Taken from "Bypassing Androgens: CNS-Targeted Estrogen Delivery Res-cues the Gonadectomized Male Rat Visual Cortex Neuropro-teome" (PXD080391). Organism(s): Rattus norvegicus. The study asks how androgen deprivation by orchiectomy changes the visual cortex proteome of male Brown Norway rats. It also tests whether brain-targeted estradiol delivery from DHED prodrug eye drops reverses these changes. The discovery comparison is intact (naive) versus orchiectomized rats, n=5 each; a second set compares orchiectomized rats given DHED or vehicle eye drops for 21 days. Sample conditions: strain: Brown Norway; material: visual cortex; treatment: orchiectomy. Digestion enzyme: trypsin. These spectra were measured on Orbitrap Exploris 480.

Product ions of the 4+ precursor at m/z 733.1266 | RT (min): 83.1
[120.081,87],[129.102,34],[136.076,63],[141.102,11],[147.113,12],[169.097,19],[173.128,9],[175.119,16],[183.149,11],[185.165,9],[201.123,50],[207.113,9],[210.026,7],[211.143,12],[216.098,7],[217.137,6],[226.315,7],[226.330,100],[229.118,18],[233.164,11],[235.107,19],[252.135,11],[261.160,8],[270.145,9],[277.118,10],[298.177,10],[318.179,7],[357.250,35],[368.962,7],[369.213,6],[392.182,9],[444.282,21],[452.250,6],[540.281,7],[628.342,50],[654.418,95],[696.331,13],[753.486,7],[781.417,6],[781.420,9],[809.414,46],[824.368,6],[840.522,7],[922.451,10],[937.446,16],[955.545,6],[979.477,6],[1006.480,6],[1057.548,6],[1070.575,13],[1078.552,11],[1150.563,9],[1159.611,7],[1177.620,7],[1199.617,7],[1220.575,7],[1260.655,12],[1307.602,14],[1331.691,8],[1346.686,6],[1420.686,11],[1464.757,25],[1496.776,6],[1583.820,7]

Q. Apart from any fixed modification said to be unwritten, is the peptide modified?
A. Modifications to report: none.

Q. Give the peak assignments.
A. 147.11 -> y1 +K | 357.25 -> y3 +PL | 444.28 -> y4 +S | 654.42 -> y6 +PL | 753.49 -> y7 +V | 840.52 -> y8 +S | 955.55 -> y9 +D | 1070.58 -> y10 +D | 1199.62 -> y11 +E | 1346.69 -> y12 +F | 696.33 -> b6 | 809.41 -> b7 +I | 1078.55 -> b10 +PAT | 1177.62 -> b11 +V | 1496.78 -> b14 +TAF | 1583.82 -> b15 +S | 129.10 -> y1-H2O | 1159.61 -> b11-H2O | 1260.66 -> b12-H2O | 1331.69 -> b13-H2O | 781.42 -> a7 | 252.14 -> int. PAT-H2O | 270.15 -> int. PAT | 298.18 -> int. PLS | 369.21 -> int. PATV | 120.08 -> F immonium

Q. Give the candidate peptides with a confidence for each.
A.
  HKSDVEIPATVTAFSFEDDSVPLSPLK | very high, 99%

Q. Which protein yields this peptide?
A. Gamma-adducin (Add3, Q62847), residues 400 to 426.

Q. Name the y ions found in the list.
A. y1, y3, y4, y6, y7, y8, y9, y10, y11 and y12.

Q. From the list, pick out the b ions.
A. b6, b7, b10, b11, b14 and b15.

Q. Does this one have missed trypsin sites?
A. 1, located after K2.